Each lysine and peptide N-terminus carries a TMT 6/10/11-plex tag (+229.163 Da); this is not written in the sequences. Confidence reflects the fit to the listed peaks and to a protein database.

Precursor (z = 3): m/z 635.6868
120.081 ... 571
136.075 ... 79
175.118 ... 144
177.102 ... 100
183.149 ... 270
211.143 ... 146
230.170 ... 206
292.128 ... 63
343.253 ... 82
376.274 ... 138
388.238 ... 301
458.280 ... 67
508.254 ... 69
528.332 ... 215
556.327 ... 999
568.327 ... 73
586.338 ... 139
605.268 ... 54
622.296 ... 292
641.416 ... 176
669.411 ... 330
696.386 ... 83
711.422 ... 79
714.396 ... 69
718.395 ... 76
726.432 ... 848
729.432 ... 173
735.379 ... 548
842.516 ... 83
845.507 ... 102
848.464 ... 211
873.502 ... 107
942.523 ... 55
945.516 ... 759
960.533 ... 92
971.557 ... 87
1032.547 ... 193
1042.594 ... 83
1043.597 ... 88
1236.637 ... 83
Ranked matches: {"GTPAIGFSPIINTTMR": "very high"}
Modified residues: only the fixed ones; Precursor mass error: -0.4 ppm; Intensity explained: 82%; Cleavages seen: 11 of 15; Taxon: Drosophila melanogaster; Observed mass: 1904.039 Da
Annotation: 120.08 = F immonium | 175.12 = y1 | 183.15 = int PI-CO | 211.14 = int PI | 230.17 = whole tag | 292.13 = int GFS | 388.24 = b2 | 508.25 = y4 | 528.33 = a4 | 556.33 = b4 | 605.27 = y5-NH3 | 622.30 = y5 | 641.42 = a5 | 669.41 = b5 | 726.43 = b6 | 735.38 = y6 | 845.51 = a7 | 848.46 = y7 | 873.50 = b7 | 942.52 = b8-H2O | 945.52 = y8 | 960.53 = b8 | 1032.55 = y9 | 1236.64 = y11

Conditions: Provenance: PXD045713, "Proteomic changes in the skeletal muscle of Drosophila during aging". Organism: Drosophila melanogaster. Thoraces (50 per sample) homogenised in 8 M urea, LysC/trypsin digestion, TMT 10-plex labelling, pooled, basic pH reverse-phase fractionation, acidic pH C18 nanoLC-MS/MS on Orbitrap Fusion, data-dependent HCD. Experimental condition: run type: fraction series; strain: w1118; material: thorax (skeletal muscle), male; mixed conditions: age 1 week and 8 weeks; fraction: 5. Enzymatic digestion was performed using trypsin. MS/MS on Orbitrap Fusion, fragmentation by HCD.